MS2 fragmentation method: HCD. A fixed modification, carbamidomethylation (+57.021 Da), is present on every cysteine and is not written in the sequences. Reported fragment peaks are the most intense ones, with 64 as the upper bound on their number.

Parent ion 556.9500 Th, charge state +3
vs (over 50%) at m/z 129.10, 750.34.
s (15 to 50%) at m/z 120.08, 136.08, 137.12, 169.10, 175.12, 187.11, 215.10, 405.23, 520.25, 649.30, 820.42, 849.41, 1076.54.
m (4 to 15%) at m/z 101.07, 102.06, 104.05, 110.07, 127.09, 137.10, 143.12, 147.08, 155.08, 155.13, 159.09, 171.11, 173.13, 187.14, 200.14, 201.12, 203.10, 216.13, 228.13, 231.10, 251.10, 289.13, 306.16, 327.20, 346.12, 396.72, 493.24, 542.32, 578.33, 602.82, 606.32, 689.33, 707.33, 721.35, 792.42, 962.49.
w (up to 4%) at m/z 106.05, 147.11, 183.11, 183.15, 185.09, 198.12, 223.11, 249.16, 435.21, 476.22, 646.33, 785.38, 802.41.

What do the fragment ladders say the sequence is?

The precursor, m/z 556.9500 with charge state 3+, has neutral mass 1667.828 Da.

Series: y; read from: C-terminus; start: water plus a proton (19.018):
y1 175.12: +156.10 = R
y2 306.16: +131.04 = M
y3 405.23: +99.07 = V
y4 520.25: +115.02 = D
y5 649.30: +129.05 = E
y6 750.34: +101.04 = T
y7 849.41: +99.07 = V
y8 962.49: +113.08 = L/I
y9 1076.54: +114.05 = N
Remaining mass between the last y ion and MH+: 592.30 = a gap (residues unknown)

b ions, from the N-terminus, starting at a proton (1.007):
b2 215.10: +214.09 = possibly D + V
b 707.33: +492.23 = a gap (residues unknown)
b 820.42: +113.09 = L/I

b 215.10 plus y 1076.54 differs from the neutral mass plus two protons by 378.20 = a gap (residues unknown)

From these steps alone: [214.09][378.20]NLVTEDVMR. Each L may be isoleucine.

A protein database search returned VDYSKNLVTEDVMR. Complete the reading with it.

Gap 214.09 -> VD (214.095)
Gap 378.20 -> YSK (378.190)
Calculated mass 1667.819 Da; observed 1667.828 Da.

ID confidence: 0.99
Interpreted peaks: E immonium 102.06 | M immonium 104.05 | Y immonium 136.08 | VT-CO internal 173.13 | y1 175.12 | VT-H2O internal 183.11 | a2 187.11 | SK-H2O internal 198.12 | NL-CO internal 200.14 | VT internal 201.12 | TE-CO internal 203.10 | b2 215.10 | SK internal 216.13 | YS-CO internal 223.11 | NL internal 228.13 | TE internal 231.10 | YS internal 251.10 | y2-NH3 289.13 | y2 306.16 | NLV internal 327.20 | TED internal 346.12 | y3 405.23 | YSKN internal 493.24 | y4 520.25 | y10²⁺ 602.82 | y5 649.30 | b6 707.33 | y6 750.34 | y13²⁺ 785.38 | a7 792.42 | b7-H2O 802.41 | b7 820.42 | y7 849.41 | y8 962.49 | y9 1076.54